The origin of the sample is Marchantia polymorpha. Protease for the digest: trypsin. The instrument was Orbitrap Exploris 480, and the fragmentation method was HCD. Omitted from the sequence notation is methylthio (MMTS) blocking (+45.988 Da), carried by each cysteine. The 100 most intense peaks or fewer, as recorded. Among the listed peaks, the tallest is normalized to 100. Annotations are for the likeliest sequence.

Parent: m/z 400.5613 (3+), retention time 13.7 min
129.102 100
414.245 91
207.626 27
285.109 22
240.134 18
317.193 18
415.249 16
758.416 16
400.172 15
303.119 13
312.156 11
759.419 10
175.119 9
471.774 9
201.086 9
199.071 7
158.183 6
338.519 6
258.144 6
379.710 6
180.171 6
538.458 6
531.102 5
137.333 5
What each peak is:
414.25  y4
207.63  y4++
240.13  b2-H2O
317.19  y3
415.25  y4 iso1
758.42  y7
312.16  b3-NH3
759.42  y7 iso1
175.12  y1
471.77  y9++
201.09  internal EA
258.14  b2
379.71  y7++
Candidate sequences:
* KEALSEKPAAR - 99%
Chemical formula: C51H90N16O17
Error: -4.1 ppm
Intensity explained: 56%
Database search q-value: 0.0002
Neutral mass: 1198.662 Da